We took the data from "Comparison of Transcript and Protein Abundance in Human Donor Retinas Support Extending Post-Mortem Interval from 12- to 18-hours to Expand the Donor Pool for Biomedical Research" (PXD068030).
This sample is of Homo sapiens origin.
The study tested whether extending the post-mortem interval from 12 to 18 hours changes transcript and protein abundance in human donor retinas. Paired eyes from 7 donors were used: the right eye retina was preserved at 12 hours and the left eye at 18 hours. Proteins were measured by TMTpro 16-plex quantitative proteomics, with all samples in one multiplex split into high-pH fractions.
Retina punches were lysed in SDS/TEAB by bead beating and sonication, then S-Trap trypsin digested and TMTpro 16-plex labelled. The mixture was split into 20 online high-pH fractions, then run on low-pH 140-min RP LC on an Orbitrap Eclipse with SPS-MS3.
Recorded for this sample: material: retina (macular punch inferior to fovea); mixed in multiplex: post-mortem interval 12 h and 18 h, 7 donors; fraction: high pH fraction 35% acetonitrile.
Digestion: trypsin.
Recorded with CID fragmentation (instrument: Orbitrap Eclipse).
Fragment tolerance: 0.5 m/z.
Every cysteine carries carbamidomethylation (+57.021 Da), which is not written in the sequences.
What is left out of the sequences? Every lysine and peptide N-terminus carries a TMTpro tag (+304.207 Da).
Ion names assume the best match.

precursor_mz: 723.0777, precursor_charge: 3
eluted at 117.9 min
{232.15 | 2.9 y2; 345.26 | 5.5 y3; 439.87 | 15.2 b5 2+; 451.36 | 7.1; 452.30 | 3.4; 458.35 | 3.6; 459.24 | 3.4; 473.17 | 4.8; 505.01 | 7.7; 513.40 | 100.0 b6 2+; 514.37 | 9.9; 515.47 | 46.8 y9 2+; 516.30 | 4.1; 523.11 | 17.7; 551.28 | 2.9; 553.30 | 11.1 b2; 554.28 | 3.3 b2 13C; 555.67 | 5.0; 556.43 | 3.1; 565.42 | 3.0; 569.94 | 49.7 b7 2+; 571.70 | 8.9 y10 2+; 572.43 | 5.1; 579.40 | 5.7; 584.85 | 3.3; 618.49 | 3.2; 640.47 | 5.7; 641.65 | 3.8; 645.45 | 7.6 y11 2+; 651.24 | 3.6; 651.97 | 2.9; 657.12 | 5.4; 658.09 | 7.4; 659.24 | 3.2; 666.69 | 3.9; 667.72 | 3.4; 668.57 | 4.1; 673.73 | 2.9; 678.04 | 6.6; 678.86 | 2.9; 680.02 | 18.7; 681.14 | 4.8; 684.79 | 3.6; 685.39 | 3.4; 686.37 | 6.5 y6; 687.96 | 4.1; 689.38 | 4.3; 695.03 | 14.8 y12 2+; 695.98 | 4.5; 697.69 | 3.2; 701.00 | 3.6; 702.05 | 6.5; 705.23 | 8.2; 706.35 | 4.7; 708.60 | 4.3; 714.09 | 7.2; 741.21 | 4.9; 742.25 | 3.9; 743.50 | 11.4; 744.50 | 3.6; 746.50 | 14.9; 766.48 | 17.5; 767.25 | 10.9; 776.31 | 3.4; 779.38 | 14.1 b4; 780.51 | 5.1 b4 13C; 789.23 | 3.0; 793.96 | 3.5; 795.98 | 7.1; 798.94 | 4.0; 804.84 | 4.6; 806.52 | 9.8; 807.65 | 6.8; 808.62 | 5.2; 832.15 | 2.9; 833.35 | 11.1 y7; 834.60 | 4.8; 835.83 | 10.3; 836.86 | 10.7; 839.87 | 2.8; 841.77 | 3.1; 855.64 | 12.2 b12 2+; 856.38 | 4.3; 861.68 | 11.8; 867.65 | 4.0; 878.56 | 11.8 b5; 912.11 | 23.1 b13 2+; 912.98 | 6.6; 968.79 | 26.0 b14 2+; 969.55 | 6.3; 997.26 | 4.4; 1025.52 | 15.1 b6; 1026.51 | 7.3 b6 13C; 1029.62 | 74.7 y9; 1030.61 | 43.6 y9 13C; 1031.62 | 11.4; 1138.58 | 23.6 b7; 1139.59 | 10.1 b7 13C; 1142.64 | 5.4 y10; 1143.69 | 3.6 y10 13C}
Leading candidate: TFPEVM[Oxidation]IPVFDILLGR
Confidence: 99%
Competing matches: none found
Modified residues: oxidation on M6
Calculated mass: 2166.2083 Da
Error: +1.4 ppm
Intensity explained: 57%
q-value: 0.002
From protein: Ubiquitin conjugation factor E4 A (UBE4A, Q14139)
Precursor neutral mass: 2166.211 Da